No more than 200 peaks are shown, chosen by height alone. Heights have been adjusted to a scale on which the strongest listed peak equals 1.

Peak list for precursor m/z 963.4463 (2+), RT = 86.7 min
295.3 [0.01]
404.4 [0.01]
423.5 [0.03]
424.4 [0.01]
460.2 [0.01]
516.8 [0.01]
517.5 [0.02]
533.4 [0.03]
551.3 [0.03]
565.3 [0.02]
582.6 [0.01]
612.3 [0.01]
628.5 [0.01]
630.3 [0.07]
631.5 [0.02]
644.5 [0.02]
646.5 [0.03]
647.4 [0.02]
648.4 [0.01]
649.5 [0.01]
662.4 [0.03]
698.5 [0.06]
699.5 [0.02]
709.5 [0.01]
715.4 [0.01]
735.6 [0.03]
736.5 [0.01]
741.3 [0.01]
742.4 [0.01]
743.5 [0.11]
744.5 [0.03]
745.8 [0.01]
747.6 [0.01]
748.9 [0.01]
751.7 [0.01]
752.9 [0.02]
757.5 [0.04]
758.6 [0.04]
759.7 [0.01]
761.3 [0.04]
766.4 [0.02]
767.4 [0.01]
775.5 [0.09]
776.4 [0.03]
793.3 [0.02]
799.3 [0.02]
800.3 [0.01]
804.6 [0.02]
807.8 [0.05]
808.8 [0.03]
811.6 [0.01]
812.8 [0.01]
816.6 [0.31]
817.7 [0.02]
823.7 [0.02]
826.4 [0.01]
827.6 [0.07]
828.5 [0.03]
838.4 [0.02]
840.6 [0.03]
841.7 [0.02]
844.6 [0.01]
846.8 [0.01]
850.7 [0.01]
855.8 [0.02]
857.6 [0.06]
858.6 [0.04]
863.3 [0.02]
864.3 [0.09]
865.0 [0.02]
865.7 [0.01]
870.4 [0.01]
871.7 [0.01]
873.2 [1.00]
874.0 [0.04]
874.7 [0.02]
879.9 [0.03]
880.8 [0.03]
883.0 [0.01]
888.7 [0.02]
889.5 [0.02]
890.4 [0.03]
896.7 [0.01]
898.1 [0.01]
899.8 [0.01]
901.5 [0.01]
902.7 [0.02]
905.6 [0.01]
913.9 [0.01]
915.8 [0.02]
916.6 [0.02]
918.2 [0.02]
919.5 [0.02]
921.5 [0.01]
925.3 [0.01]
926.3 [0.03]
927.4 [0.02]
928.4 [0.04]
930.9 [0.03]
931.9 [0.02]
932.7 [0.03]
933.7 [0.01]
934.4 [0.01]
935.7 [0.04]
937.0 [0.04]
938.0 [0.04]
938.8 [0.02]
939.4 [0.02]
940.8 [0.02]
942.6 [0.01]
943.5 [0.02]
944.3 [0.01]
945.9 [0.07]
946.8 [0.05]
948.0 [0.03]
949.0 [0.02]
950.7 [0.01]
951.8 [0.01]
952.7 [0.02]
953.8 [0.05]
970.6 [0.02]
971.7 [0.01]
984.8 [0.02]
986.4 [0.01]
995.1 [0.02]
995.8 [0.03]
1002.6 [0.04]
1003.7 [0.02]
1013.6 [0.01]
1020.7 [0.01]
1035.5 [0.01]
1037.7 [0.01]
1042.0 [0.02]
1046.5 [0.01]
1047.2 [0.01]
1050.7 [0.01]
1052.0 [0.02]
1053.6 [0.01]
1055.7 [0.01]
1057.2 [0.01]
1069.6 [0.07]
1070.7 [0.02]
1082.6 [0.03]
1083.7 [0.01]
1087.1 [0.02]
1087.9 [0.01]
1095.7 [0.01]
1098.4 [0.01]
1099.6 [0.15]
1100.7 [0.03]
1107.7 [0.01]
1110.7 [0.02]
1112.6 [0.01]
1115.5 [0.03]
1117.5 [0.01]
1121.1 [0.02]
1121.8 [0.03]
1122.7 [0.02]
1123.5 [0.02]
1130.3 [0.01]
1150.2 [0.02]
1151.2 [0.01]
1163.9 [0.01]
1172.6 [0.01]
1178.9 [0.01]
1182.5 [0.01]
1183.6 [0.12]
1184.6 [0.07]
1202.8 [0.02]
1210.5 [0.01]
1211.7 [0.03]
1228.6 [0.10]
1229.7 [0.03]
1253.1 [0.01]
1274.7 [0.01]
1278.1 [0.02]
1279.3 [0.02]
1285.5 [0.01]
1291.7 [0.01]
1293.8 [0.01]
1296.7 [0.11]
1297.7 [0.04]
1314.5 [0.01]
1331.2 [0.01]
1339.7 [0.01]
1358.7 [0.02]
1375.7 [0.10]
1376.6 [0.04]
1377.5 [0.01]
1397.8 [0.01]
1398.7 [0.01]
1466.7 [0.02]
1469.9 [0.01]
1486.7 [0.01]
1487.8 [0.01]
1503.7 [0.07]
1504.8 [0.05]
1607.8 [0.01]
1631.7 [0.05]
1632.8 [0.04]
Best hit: DC(cam)PSGILNLEEFQQLY [almost certain, 99%]
PTMs: carbamidomethylation on C2
Molecular formula: C85H128N20O29S
Monoisotopic mass: 1924.8877 Da
Precursor mass error: -5.0 ppm
Bond coverage: 9 of 15
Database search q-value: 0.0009
From protein: Hippocalcin-like protein 4 (Hpcal4, Q8BGZ1)
Position in protein: 37-52
Protein's organism: Mus musculus
Measured neutral mass: 1924.878 Da
Residues whose order the peaks leave open: D1-I6, L15-Y16
Ion assignments: 423.5 = y3 +QLY, 551.3 = y4 +Q, 698.5 = y5 +F, 827.6 = y6 +E, 1069.6 = y8 +LE, 1183.6 = y9 +N, 1296.7 = y10 +L, 630.3 = b6, 743.5 = b7 +L, 857.6 = b8 +N, 970.6 = b9 +L, 1099.6 = b10 +E, 1228.6 = b11 +E, 1375.7 = b12 +F, 1503.7 = b13 +Q, 1631.7 = b14 +Q, 533.4 = y4-18, 840.6 = b8-17, 1082.6 = b10-17, 1211.7 = b11-17, 631.5 = b6+i, 699.5 = y5+i, 744.5 = b7+i, 828.5 = y6+i, 971.7 = b9+i, 1070.7 = y8+i, 1083.7 = b10-17+i, 1100.7 = b10+i, 1184.6 = y9+i, 1229.7 = b11+i, 1297.7 = y10+i, 1376.6 = b12+i, 1504.8 = b13+i

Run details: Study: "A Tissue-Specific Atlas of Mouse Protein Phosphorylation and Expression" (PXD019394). In terms of species, the sample is from Mus musculus. Recorded for this sample: run type: fraction series; material: brain; extract: whole proteome, in-gel tryptic digest; fraction: 11. Protein digestion was performed with trypsin. Instrument: LTQ Orbitrap (fragmentation by CID). Fragment tolerance: 0.5 m/z.